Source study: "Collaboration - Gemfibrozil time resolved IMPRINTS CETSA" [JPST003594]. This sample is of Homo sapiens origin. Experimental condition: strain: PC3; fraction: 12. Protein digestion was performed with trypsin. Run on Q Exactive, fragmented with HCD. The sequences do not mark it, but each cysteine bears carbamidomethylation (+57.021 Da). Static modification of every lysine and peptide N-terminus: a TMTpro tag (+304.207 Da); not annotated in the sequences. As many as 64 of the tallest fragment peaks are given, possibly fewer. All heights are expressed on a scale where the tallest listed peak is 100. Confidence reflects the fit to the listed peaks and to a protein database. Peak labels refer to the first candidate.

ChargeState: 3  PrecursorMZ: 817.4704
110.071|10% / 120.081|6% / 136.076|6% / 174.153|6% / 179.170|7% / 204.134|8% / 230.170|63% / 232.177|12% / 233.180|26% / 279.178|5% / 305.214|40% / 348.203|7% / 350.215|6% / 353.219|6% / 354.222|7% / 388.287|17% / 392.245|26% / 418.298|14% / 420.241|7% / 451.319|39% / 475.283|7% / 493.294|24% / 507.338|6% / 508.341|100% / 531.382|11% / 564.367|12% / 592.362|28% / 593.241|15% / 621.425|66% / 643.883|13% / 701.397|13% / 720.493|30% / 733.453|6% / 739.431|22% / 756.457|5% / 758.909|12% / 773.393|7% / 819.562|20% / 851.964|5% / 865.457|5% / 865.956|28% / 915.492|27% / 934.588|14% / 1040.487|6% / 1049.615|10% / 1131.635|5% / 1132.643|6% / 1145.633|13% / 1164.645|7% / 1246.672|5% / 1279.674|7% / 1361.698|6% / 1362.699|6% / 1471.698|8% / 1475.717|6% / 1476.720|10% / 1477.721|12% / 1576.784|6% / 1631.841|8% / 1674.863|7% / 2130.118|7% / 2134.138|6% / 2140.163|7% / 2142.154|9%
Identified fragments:
451.32  y1 +K
508.34  y2 +G
621.43  y3 +I
720.49  y4 +V
819.56  y5 +V
934.59  y6 +D
1049.62  y7 +D
1164.65  y8 +D
1279.67  y9 +D
392.25  b1 +S
493.29  b2 +T
592.36  b3 +V
739.43  b4 +F
643.88  b6^2+ +KD
701.40  b7^2+ +D
758.91  b8^2+ +D
1631.84  b9 +D
865.96  b10^2+ +V
915.49  b11^2+ +V
475.28  b2-H2O
564.37  a3
120.08  imm. F
305.21  cleaved tag
Candidate: STVFKDDDDVVIGK [0.99]
Calculated monoisotopic mass: 2449.3886 Da
Precursor error: +0.3 ppm
Matched intensity: 59%
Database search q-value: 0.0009
Protein match: Actin-related protein 2/3 complex subunit 2 (ARPC2, O15144)
Cleavage: one end was not made by the enzyme
Order not fixed by the main ion series: none